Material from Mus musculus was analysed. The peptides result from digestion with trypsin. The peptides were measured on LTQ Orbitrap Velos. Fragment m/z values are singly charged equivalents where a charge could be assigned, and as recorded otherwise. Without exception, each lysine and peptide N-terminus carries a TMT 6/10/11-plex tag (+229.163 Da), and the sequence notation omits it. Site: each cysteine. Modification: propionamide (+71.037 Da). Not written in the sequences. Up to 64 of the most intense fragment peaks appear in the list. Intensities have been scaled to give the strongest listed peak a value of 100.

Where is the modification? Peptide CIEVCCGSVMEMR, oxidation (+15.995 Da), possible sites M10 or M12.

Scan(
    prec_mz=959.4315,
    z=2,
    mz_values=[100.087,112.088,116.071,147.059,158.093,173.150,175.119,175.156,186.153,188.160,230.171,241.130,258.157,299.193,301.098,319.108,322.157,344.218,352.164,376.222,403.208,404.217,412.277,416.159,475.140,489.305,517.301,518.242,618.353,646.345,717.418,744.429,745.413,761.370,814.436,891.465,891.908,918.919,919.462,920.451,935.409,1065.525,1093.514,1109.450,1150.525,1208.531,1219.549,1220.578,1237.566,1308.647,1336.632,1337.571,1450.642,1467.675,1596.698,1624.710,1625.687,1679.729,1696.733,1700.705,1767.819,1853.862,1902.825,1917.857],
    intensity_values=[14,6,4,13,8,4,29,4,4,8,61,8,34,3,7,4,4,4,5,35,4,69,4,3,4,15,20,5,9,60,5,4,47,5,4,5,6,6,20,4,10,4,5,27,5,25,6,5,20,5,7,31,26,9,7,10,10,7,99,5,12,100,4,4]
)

Answer: M12 (CIEVCCGSVMEM[Oxidation]R). Putting the modification on M12 matches y2+ at 322.157, b10+ at 1467.675 and b11+ at 1596.698; putting it on M10 does not.

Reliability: secure
Peak annotations: [(404.217, "b1+"), (230.171, "intact tag"), (646.345, "b3+"), (745.413, "b4+"), (376.222, "a1+"), (258.157, "y2-CH4SO+"), (1337.571, "y11-CH4SO+"), (175.119, "y1+"), (1109.450, "y9-CH4SO+"), (1208.531, "y10-CH4SO+"), (1237.566, "b8+"), (919.462, "b5+"), (517.301, "b2+"), (489.305, "a2+"), (935.409, "y8-CH4SO+"), (1467.675, "b10+"), (618.353, "a3+"), (158.093, "y1-NH3+"), (1336.632, "b9+"), (301.098, "internal CGS-H2O"), (1596.698, "b11+"), (1219.549, "b8-H2O+"), (112.088, "R-NH3 immonium"), (717.418, "a4+"), (1093.514, "b6+"), (518.242, "y4-CH4SO+"), (891.465, "a5+"), (1150.525, "b7+"), (1917.857, "precursor+"), (319.108, "internal CGS"), (322.157, "y2+")]